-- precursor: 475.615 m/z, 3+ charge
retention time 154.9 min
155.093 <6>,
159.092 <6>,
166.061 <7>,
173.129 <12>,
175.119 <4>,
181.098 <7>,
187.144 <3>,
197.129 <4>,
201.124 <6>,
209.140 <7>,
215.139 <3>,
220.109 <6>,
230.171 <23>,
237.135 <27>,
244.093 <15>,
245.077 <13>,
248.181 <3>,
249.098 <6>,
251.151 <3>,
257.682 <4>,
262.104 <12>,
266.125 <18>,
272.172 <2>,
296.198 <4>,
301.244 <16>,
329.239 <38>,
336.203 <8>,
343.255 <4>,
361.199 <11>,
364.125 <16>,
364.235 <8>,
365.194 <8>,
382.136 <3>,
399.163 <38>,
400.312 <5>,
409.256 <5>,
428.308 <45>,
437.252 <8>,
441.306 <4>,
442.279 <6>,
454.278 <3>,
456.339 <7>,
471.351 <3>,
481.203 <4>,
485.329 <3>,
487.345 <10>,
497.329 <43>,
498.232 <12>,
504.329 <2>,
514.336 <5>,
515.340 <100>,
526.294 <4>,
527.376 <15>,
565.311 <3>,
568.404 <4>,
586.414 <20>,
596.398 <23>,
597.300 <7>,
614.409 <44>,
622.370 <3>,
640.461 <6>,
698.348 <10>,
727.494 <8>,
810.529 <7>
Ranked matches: {"[TMT6plex]-VVSVLTVVHQD": "99%"}
Elemental formula: C61[13C]4H110N15[15N]O19; Calculated monoisotopic mass: 1423.8238 Da; Matched intensity: 78%; Backbone bonds with an ion: 9 of 10; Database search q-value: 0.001; Species: Homo sapiens; Observed mass: 1423.823 Da; Termini: one end was not made by the enzyme
Assigned peaks: b3 at 515.340; b2 at 428.308; b4 at 614.409; b3-H2O at 497.329; b1 at 329.239; y3 at 399.163; int. VH at 237.135; b4-H2O at 596.398; whole tag at 230.171; a4 at 586.414; int. HQ at 266.125; a1 at 301.244; y2-H2O at 244.093; y2-NH3 at 245.077; y4 at 498.232; int. TV-CO at 173.129; y2 at 262.104; a3 at 487.345; y6 at 698.348; int. VVH at 336.203; b5 at 727.494; int. TVVH at 437.252; int. VHQ at 365.194; y5 at 597.300; b6-H2O at 810.529; int. VH-CO at 209.140; int. TV at 201.124; a2 at 400.312; y4-NH3 at 481.203; int. LT-H2O at 197.129; int. LT at 215.139; y3-NH3 at 382.136; int. LT-CO at 187.144

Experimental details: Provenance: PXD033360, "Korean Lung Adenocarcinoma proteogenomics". The sample under study is from Homo sapiens. Sample details: material: lung tissue; clinical group: never-smoker lung adenocarcinoma without EGFR or ALK alteration; extract: tryptic peptides, high-pH reversed-phase fraction, global proteome; fraction: 13. The proteins had been digested by trypsin. Mass spectrometer Q Exactive, fragmentation HCD.